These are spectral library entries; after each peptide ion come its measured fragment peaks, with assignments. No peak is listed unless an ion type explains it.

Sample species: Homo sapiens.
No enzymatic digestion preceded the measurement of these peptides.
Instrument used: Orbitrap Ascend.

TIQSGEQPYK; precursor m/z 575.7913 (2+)
129.102, 11 <y1-H2O>
130.086, 27 <y1-NH3>
147.113, 41 <y1>
187.072, 40 <internal GE>
187.144, 999 <a2>
198.088, 15 <internal QS-H2O>
215.139, 128 <b2>
216.098, 21 <internal QS>
233.128, 35 <internal PY-CO>
242.150, 15 <internal IQ>
261.123, 17 <internal PY>
297.120, 16 <internal GEQ-H2O>
310.176, 29 <y2>
315.131, 16 <internal GEQ>
343.198, 51 <b3>
389.218, 15 <y3-H2O>
402.161, 31 <internal QSGE>
407.229, 331 <y3>
517.278, 25 <y4-H2O>
518.261, 57 <y4-NH3>
535.288, 64 <y4>
664.331, 23 <y5>
721.352, 208 <y6>
790.375, 18 <y7-H2O>
808.384, 608 <y7>
918.432, 715 <y8-H2O>
919.417, 554 <y8-NH3>
936.443, 969 <y8>
1049.522, 32 <y9>
Assignment confidence: 99%

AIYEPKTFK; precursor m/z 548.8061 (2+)
120.081, 26 <Imm-F>
129.102, 79 <y1-H2O>
130.086, 18 <y1-NH3>
136.076, 140 <Imm-Y>
147.113, 30 <y1>
157.134, 286 <a2>
185.129, 34 <b2>
226.155, 56 <internal PK>
227.103, 16 <internal EP>
265.119, 64 <internal YE-CO>
293.113, 72 <internal YE>
294.181, 17 <y2>
310.692, 11 <y5^2>
327.203, 24 <internal PKT>
348.191, 31 <b3>
395.229, 38 <y3>
474.272, 18 <internal PKTF>
523.326, 13 <y4>
602.368, 44 <y5-H2O>
620.377, 410 <y5>
731.409, 65 <y6-H2O>
749.421, 100 <y6>
894.478, 21 <y7-H2O>
912.484, 999 <y7>
950.497, 12 <b8>
1025.567, 57 <y8>
1096.599, 636 <prec>
Assignment confidence: 99%

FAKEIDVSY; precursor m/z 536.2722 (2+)
120.081, 250 <Imm-F>
136.076, 547 <Imm-Y>
182.081, 991 <y1>
187.108, 73 <internal VS>
191.118, 118 <a2>
219.113, 51 <b2>
251.103, 101 <y2-H2O>
269.114, 999 <y2>
445.735, 84 <b8^2>
457.229, 68 <internal EIDV>
458.241, 59 <b4-H2O>
476.251, 88 <b4>
486.257, 48 <internal KEID>
589.335, 198 <b5>
676.371, 67 <a6>
686.349, 45 <b6-H2O>
704.363, 541 <b6>
775.438, 86 <a7>
785.418, 100 <b7-H2O>
803.430, 549 <b7>
853.432, 135 <y7>
872.455, 111 <b8-H2O>
890.463, 402 <b8>
906.466, 64 <y8-H2O>
924.474, 58 <y8>
Assignment confidence: 99%

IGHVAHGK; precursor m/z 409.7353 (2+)
110.071, 373 <Imm-H>
129.102, 628 <y1-H2O>
130.086, 137 <y1-NH3>
147.113, 90 <y1>
186.124, 58 <y2-H2O>
204.134, 106 <y2>
290.162, 45 <b3-H2O>
294.156, 62 <internal GHV>
308.172, 253 <b3>
323.182, 59 <y3-H2O>
341.193, 121 <y3>
400.732, 40 <prec-H2O^2>
412.230, 135 <y4>
478.276, 62 <b5>
511.300, 310 <y5>
648.358, 744 <y6>
705.380, 999 <y7>
818.463, 605 <prec>
Assignment confidence: 99%